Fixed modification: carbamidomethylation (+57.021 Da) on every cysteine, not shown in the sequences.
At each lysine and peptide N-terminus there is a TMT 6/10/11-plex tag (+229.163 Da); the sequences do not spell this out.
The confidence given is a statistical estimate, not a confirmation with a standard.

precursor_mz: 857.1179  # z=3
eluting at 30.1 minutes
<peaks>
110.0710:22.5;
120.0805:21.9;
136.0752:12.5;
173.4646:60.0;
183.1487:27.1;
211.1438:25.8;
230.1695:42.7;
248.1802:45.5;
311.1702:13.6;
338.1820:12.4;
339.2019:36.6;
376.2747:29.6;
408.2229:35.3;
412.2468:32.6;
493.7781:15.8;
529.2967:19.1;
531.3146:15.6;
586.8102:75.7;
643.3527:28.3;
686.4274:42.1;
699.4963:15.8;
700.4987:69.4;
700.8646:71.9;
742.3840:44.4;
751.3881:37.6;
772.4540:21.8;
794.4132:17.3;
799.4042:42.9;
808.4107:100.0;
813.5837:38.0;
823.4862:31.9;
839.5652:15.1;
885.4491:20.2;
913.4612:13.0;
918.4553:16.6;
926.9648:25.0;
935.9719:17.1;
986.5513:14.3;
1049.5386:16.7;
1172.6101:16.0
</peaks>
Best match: ELTLHYADLDTNPGTPLQSIAA (0.99)
Modified residues: only the fixed ones
Molecular formula: C111[13C]4H182N27[15N]O38
Mass error: +1.7 ppm
Explained intensity: 64%
Bonds covered: 11 of 21
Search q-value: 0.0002
Source protein: NOT2/NOT3/NOT5 C-terminal domain-containing protein (CTHT_0033050, G0S5I2)
Location: 346-367
Neutral mass: 2568.332 Da
Peak identities:
Imm-H 110.0710
Imm-Y 136.0752
int. PL-CO 183.1487
int. PL 211.1438
tag ion 230.1695
int. PLQ 339.2019
b_5^2+ 412.2468
b_6^2+ 493.7781
b_7^2+ 529.2967
b_8^2+ 586.8102
b_9^2+ 643.3527
b_4 686.4274
b_10^2+ 700.8646
b_11-H2O^2+ 742.3840
b_11^2+ 751.3881
b_12-H2O^2+ 799.4042
b_12^2+ 808.4107
b_5 823.4862
b_14^2+ 885.4491
b_15-H2O^2+ 926.9648
b_15^2+ 935.9719
b_6 986.5513
b_8 1172.6101

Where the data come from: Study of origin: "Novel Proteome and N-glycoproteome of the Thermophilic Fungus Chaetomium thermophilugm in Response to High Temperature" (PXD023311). Species of origin: Thermochaetoides thermophila. Experimental condition: strain: CGMCC 3.17990; material: mycelium; medium: CCM medium; time: 3 days growth; temperature: 30, 50 and 55 °C mixed in one TMT set; fraction: 15. The proteins underwent trypsin digestion. Instrument: Q Exactive Plus (fragmentation by HCD).